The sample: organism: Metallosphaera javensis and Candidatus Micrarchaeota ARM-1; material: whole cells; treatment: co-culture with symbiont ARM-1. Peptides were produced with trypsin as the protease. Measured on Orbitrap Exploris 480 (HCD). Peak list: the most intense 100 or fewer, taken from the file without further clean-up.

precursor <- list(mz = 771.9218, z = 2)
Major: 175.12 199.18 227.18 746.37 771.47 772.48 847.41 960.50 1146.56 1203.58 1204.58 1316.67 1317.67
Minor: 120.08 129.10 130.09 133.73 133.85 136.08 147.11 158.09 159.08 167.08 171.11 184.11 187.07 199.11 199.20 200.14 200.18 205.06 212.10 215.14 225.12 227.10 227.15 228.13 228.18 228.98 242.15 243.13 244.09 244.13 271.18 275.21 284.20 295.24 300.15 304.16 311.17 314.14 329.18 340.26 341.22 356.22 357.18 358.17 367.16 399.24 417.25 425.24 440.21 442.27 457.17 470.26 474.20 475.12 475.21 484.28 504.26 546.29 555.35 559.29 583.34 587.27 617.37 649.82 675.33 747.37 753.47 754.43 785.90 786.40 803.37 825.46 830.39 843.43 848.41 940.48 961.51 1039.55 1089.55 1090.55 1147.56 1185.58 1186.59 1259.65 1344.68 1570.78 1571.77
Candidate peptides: {"LLLGGEITAEELER": "99%"}
Formula: C67H115N17O24
Precursor error: -0.7 ppm
Intensity explained: 61%
Bond coverage: 12 of 13
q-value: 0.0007
Peak annotations: 158.09 y1-NH3; 159.08 int. GE-CO; 171.11 int. LG; 175.12 y1; 187.07 int. GE; 199.18 a2; 200.18 a2 isotope; 215.14 int. IT; 225.12 int. EI-H2O; 227.18 b2; 228.13 int. LGG; 228.18 b2 isotope; 243.13 int. EI; 244.09 int. GGE; 284.20 int. LLG; 300.15 int. GEI; 304.16 y2; 340.26 b3; 341.22 int. LLGG; 357.18 int. LGGE; 399.24 y3-H2O; 417.25 y3; 546.29 y4; 555.35 a6; 583.34 b6; 675.33 y5; 746.37 y6; 747.37 y6 isotope; 830.39 y7-NH3; 847.41 y7; 848.41 y7 isotope; 960.50 y8; 961.51 y8 isotope; 1089.55 y9; 1090.55 y9 isotope; 1146.56 y10; 1147.56 y10 isotope; 1185.58 y11-H2O; 1186.59 y11-H2O isotope; 1203.58 y11; 1204.58 y11 isotope; 1316.67 y12; 1317.67 y12 isotope